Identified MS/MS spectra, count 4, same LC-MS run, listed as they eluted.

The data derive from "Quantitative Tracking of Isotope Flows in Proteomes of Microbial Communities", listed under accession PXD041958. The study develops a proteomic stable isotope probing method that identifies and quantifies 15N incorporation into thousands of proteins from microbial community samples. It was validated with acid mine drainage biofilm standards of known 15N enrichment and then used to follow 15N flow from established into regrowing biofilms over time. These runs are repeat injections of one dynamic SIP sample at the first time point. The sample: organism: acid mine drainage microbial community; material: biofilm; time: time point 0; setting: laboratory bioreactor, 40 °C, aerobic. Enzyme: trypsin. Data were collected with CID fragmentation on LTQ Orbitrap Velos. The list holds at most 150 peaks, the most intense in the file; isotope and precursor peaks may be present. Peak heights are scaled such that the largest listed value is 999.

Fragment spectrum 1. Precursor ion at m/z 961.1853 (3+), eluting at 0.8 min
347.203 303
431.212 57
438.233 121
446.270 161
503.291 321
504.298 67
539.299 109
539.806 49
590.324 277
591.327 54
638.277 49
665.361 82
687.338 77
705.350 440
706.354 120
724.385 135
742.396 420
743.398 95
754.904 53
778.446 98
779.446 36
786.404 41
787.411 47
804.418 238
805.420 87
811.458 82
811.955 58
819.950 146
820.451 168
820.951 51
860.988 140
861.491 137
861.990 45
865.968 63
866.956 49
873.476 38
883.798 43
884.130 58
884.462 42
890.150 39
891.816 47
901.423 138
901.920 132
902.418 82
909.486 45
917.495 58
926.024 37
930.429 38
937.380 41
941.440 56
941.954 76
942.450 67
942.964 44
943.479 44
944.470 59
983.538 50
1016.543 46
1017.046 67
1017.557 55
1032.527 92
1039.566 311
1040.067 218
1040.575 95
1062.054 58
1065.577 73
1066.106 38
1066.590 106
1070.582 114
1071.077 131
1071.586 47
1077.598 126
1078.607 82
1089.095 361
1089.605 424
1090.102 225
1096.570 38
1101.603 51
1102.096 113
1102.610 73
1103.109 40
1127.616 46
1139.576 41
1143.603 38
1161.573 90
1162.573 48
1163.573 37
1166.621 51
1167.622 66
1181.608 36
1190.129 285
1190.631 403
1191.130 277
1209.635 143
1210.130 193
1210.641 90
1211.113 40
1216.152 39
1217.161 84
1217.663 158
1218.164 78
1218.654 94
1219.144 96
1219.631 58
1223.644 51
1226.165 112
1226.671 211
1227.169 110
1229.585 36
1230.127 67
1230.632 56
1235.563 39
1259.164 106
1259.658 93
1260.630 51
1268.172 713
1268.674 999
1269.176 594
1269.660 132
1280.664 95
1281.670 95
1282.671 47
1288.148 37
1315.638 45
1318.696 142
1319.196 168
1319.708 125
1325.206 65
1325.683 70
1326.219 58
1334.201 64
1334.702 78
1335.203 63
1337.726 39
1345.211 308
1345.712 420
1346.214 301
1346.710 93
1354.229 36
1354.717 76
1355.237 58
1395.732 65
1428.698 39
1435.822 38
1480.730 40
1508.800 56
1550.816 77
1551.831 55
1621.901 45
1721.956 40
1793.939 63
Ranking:
#1 TISEPTLPLSGADILLVEDIVDSGVTAR (99%)
Monoisotopic mass: 2880.5332 Da | Intensity explained: 30% | Bond coverage: 16 of 27 | Precursor neutral mass: 2880.534 Da | Residues whose order the peaks leave open: T1-I2, S3-E4, P5-L7, P8-S10, G11-A12, D13-I14, T26-R28
Assignments:
m/z 705.350: y7
m/z 742.396: b7
m/z 503.291: y5
m/z 1039.566: b10
m/z 347.203: y3
m/z 590.324: y6
m/z 804.418: y8
m/z 1226.671: y24^2 M+1
m/z 446.270: y4
m/z 1217.663: y24-17^2
m/z 724.385: b7-18
m/z 1071.077: y21^2 M+1
m/z 706.354: y7 M+1
m/z 1070.582: y21^2
m/z 1226.165: y24^2
m/z 1227.169: y24^2 M+2
m/z 743.398: b7 M+1
m/z 1040.575: b10 M+1
m/z 1032.527: y10
m/z 1161.573: y11
m/z 805.420: y8 M+1
m/z 1217.161: y24-18^2
m/z 1334.702: y26^2 M+1
m/z 1218.164: y24-17^2 M+1
m/z 687.338: y7-18
m/z 1325.683: y26-17^2
m/z 504.298: y5 M+1
m/z 1167.622: b12
m/z 1395.732: b14
m/z 1325.206: y26-18^2
m/z 1334.201: y26^2
m/z 1335.203: y26^2 M+2
m/z 1062.054: y21-17^2
m/z 917.495: y9
m/z 431.212: b4
m/z 591.327: y6 M+1
m/z 1260.630: y12
m/z 1162.573: y11 M+1
m/z 1071.586: y21^2 M+2
m/z 1621.901: b16
m/z 786.404: y8-18
m/z 1163.573: y11 M+2

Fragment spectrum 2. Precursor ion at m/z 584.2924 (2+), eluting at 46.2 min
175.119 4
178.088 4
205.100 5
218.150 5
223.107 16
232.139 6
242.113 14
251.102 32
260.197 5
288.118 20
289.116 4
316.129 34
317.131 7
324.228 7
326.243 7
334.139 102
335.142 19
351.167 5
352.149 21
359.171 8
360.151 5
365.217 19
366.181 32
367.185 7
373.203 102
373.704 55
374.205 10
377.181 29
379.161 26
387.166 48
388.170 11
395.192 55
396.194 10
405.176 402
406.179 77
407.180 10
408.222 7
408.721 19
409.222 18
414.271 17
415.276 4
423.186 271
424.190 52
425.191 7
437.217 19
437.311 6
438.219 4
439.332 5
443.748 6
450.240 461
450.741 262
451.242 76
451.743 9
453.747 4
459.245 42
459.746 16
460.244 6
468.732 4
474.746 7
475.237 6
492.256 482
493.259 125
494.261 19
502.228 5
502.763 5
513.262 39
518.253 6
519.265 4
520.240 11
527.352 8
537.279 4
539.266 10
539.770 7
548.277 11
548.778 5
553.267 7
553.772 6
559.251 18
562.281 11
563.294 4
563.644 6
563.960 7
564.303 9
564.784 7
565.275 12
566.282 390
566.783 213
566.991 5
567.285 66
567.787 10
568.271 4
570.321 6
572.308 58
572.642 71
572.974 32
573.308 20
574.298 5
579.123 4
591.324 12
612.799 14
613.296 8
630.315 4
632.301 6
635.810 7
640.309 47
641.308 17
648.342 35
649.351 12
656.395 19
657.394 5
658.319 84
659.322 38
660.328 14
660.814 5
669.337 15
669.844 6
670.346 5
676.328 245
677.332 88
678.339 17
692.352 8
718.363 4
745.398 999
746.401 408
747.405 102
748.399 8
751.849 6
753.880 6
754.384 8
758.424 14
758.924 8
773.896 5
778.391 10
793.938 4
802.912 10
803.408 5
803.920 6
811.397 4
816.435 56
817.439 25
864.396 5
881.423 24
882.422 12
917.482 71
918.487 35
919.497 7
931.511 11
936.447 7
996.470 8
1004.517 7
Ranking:
#1 YSTAPGVPYGR (99%)
Monoisotopic mass: 1166.5720 Da | Intensity explained: 74% | Bond coverage: 9 of 10 | Precursor neutral mass: 1166.570 Da | Residues whose order the peaks leave open: P8-Y9
Assignments:
m/z 745.398: y7
m/z 492.256: y4
m/z 450.240: y9-18^2
m/z 746.401: y7 M+1
m/z 405.176: b4-18
m/z 423.186: b4
m/z 450.741: y9-18^2 M+1
m/z 676.328: b7
m/z 493.259: y4 M+1
m/z 747.405: y7 M+2
m/z 334.139: b3-18
m/z 373.203: y7^2
m/z 677.332: b7 M+1
m/z 658.319: b7-18
m/z 406.179: b4-18 M+1
m/z 451.242: y9-18^2 M+2
m/z 917.482: y9
m/z 816.435: y8
m/z 373.704: y7^2 M+1
m/z 395.192: a4
m/z 424.190: b4 M+1
m/z 459.245: y9^2
m/z 659.322: b7-18 M+1
m/z 648.342: y6
m/z 918.487: y9 M+1
m/z 251.102: b2
m/z 817.439: y8 M+1
m/z 352.149: b3
m/z 494.261: y4 M+2
m/z 335.142: b3-18 M+1
m/z 408.721: y8^2
m/z 409.222: y8^2 M+1
m/z 559.251: b6-18
m/z 678.339: b7 M+2
m/z 459.746: y9^2 M+1
m/z 223.107: a2
m/z 660.328: b7-18 M+2
m/z 591.324: y5
m/z 649.351: y6 M+1
m/z 520.240: b5
m/z 374.205: y7^2 M+2
m/z 396.194: a4 M+1
m/z 407.180: b4-18 M+2
m/z 451.743: y9-18^2 M+3
m/z 425.191: b4 M+2
m/z 1004.517: y10
m/z 919.497: y9 M+2
m/z 936.447: b9
m/z 232.139: y2
m/z 460.244: y9^2 M+2
m/z 502.763: y10^2
m/z 502.228: b5-18
m/z 574.298: y5-17
m/z 175.119: y1

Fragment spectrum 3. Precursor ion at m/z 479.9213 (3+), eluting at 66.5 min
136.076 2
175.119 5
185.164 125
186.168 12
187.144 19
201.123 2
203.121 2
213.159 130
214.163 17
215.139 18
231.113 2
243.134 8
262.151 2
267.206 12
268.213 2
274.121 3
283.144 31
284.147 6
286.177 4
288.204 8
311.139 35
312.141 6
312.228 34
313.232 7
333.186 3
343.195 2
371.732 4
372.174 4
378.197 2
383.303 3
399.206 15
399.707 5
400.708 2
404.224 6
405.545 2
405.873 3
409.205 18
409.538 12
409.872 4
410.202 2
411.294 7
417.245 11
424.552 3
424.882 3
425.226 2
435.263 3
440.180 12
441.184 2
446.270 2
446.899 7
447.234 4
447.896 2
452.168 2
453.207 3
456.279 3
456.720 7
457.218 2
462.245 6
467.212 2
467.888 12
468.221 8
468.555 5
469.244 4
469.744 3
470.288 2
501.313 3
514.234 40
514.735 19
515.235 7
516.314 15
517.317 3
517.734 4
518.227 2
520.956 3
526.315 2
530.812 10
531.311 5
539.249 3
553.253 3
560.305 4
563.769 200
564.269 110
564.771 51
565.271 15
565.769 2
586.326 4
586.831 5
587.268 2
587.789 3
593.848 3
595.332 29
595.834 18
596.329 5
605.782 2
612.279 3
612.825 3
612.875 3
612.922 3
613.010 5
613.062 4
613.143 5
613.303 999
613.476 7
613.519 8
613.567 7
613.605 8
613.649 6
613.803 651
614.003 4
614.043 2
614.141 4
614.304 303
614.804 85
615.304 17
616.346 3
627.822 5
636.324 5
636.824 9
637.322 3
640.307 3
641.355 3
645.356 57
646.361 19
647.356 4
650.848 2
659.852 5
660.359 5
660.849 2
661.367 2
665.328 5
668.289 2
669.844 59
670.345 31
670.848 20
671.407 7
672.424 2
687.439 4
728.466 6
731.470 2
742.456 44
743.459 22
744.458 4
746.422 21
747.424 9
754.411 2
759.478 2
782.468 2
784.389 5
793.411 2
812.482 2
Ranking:
#1 VLVVDDFSTMRR (90%)
Monoisotopic mass: 1436.7446 Da | Intensity explained: 52% | Bond coverage: 7 of 11 | Precursor neutral mass: 1436.742 Da | Residues whose order the peaks leave open: F7-R11
Assignments:
m/z 613.303: y10^2
m/z 563.769: y9^2
m/z 213.159: b2
m/z 185.164: a2
m/z 564.269: y9^2 M+1
m/z 669.844: y11^2
m/z 564.771: y9^2 M+2
m/z 514.234: y8^2
m/z 312.228: b3
m/z 670.345: y11^2 M+1
m/z 670.848: y11^2 M+2
m/z 514.735: y8^2 M+1
m/z 409.205: y10^3
m/z 214.163: b2 M+1
m/z 399.206: y6^2
m/z 565.271: y9^2 M+3
m/z 409.538: y10^3 M+1
m/z 186.168: a2 M+1
m/z 411.294: b4
m/z 515.235: y8^2 M+2
m/z 313.232: b3 M+1
m/z 456.720: y7^2
m/z 446.899: y11^3
m/z 399.707: y6^2 M+1
m/z 175.119: y1
m/z 447.234: y11^3 M+1
m/z 409.872: y10^3 M+2
m/z 383.303: a4
m/z 641.355: b6
m/z 457.218: y7^2 M+1

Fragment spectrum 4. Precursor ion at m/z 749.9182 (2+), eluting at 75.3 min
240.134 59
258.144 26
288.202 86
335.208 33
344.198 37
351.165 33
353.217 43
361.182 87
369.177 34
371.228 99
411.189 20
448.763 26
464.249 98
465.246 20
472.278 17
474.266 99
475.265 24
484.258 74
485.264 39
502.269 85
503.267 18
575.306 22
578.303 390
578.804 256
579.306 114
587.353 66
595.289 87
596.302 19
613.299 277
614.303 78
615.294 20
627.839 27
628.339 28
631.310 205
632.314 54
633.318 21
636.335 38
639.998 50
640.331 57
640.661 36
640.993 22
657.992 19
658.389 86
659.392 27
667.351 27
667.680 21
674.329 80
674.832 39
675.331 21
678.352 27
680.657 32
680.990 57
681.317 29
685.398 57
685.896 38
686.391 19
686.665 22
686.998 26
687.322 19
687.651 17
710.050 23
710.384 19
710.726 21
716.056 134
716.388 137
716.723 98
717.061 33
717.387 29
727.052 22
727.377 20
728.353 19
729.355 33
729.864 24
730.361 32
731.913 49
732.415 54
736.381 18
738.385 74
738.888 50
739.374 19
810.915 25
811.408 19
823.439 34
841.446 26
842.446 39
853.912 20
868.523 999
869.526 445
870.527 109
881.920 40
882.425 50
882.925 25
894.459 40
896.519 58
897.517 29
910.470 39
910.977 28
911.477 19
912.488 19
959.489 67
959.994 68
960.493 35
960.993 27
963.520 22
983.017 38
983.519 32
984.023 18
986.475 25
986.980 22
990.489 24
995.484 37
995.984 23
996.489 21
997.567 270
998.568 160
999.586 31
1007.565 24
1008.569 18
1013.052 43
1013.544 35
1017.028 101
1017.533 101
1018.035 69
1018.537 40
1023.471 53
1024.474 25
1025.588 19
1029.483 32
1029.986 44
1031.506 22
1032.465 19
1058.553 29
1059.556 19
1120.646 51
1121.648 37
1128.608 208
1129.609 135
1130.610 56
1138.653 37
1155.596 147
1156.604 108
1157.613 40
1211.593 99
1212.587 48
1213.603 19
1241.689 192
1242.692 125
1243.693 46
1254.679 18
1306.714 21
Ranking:
#1 EKLMEPIALIGER (99%)
Monoisotopic mass: 1497.8225 Da | Intensity explained: 48% | Bond coverage: 9 of 12 | Precursor neutral mass: 1497.822 Da | Residues whose order the peaks leave open: P6-I7, G11-R13
Assignments:
m/z 868.523: y8
m/z 869.526: y8 M+1
m/z 613.299: b5-18
m/z 997.567: y9
m/z 1128.608: y10
m/z 631.310: b5
m/z 1241.689: y11
m/z 998.568: y9 M+1
m/z 1129.609: y10 M+1
m/z 1242.692: y11 M+1
m/z 870.527: y8 M+2
m/z 474.266: y4
m/z 371.228: b3
m/z 361.182: y3
m/z 658.389: y6
m/z 502.269: b4
m/z 614.303: b5-18 M+1
m/z 484.258: b4-18
m/z 587.353: y5
m/z 240.134: b2-18
m/z 685.398: y12^2
m/z 1130.610: y10 M+2
m/z 632.314: b5 M+1
m/z 1120.646: b10-18
m/z 1243.693: y11 M+2
m/z 353.217: b3-18
m/z 485.264: b4-18 M+1
m/z 685.896: y12^2 M+1
m/z 1138.653: b10
m/z 1121.648: b10-18 M+1
m/z 823.439: b7-18
m/z 659.392: y6 M+1
m/z 841.446: b7
m/z 258.144: b2
m/z 1007.565: b9-18
m/z 475.265: y4 M+1
m/z 633.318: b5 M+2
m/z 1306.714: b12-18
m/z 912.488: b8
m/z 1008.569: b9-18 M+1